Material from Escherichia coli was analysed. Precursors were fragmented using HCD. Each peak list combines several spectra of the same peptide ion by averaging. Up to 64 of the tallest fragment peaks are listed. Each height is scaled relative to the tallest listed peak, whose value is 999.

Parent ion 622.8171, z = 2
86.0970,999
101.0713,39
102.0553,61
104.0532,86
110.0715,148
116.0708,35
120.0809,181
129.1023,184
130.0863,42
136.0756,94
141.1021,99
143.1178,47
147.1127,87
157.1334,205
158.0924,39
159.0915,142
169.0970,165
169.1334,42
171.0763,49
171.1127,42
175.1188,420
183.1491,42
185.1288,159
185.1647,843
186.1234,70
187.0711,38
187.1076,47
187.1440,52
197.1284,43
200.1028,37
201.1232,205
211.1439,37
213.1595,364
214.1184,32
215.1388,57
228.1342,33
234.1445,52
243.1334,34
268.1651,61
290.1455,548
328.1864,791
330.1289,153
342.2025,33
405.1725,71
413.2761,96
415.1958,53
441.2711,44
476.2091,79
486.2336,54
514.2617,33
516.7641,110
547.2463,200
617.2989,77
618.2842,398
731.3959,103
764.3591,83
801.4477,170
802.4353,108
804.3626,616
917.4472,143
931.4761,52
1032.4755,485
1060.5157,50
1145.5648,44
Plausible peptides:
  VIDIWAAAN[Deamidated]DR (high, 99%)
Mods: deamidation on N9; Elemental formula: C55H85N15O18; Share of listed intensity explained: 65%; Cleavages seen: 10 of 10; Protein: DNA-directed RNA polymerase subunit beta' (rpoC, P0A8T7); Organism: Escherichia coli
Peak assignments: 175.1188 is y1; 290.1455 is y2; 405.1725 is y3; 476.2091 is y4; 547.2463 is y5; 618.2842 is y6; 804.3626 is y7; 917.4472 is y8; 1032.4755 is y9; 1145.5648 is y10; 213.1595 is b2; 328.1864 is b3; 441.2711 is b4; 158.0924 is y1-NH3; 185.1647 is a2; 413.2761 is a4; 187.0711 is internal AN[Deamidated]; 214.1184 is internal AAA; 342.2025 is internal IDI; 415.1958 is internal DIW; 486.2336 is internal DIWA; 86.0970 is imm. L/I; 159.0915 is imm. W